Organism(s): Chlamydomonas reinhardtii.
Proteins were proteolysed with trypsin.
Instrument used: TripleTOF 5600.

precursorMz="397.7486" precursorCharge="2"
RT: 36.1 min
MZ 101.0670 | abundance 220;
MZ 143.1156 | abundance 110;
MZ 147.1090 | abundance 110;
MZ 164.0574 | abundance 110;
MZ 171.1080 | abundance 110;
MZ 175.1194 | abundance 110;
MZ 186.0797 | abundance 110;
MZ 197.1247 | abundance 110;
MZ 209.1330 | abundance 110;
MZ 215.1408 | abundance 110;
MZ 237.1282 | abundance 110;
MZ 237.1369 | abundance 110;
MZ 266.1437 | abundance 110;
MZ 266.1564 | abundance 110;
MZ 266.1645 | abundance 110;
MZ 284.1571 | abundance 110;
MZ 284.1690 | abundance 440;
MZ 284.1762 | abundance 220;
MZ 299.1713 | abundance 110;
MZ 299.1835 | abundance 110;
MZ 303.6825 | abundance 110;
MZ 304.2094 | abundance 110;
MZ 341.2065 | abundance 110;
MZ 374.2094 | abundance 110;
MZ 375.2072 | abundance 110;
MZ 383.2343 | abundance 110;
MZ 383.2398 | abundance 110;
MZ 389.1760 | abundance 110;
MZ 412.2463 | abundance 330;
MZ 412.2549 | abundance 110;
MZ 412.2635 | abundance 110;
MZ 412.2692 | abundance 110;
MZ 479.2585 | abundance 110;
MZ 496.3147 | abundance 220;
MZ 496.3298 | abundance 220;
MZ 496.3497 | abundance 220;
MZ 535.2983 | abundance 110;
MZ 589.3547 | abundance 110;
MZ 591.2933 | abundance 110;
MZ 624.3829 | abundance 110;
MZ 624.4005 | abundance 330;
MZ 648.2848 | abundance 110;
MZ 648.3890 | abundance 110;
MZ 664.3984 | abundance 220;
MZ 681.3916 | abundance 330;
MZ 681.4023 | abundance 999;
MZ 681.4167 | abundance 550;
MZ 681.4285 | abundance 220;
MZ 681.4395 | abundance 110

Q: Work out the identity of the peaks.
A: 284.1690: y2 +HK, 383.2398: y3 +V, 496.3298: y4 +I, 624.3829: y5 +Q, 681.4023: y6 +G, 341.2065: y6²⁺, 299.1713: b3 +LGQ, 412.2549: b4 +I, 648.3890: b6 +VH, 143.1156: a2

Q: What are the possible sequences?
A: LGQIVHK (98%)

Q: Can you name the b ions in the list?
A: b3, b4 and b6.